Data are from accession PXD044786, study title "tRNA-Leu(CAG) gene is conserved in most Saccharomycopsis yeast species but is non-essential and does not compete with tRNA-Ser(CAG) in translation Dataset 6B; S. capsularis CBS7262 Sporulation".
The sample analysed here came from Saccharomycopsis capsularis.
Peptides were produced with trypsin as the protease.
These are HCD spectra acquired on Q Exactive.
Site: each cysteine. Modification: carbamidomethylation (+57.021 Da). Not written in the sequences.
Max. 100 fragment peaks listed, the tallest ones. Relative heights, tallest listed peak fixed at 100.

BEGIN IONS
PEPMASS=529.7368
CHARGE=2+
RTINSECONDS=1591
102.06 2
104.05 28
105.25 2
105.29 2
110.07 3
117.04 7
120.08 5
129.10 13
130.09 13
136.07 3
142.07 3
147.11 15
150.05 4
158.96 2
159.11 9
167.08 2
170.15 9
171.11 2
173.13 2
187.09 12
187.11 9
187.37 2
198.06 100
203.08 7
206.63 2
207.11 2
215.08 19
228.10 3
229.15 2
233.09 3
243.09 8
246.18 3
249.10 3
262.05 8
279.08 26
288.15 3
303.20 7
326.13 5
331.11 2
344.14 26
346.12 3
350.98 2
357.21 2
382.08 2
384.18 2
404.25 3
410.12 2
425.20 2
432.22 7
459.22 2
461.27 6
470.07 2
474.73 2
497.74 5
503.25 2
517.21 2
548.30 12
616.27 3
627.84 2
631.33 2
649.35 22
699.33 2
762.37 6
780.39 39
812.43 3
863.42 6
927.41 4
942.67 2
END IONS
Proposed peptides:
1. MM[Oxidation]MTSGTGVK (prob. 0.95)
2. M[Oxidation]MMTSGTGVK (prob. 0.05)
The doubt is over which residue is modified.
Error: -1.5 ppm
Matched intensity: 43%
Bond coverage: 8 of 9
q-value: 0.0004
Protein match: ADP/ATP translocase (DASC09_022960, A0AAV5QJW1)
Position in protein: 238-247
Order not fixed by the main ion series: M1-M2
Peaks accounted for (first sequence):
147.11 y1
246.18 y2
303.20 y3
404.25 y4
461.27 y5
548.30 y6
649.35 y7
780.39 y8
279.08 b2
410.12 b3
129.10 y1-H2O
130.09 y1-NH3
229.15 y2-NH3
762.37 y8-H2O
215.08 b2-CH4SO
346.12 b3-CH4SO
497.74 precursor-CH4SO++
104.05 Imm-M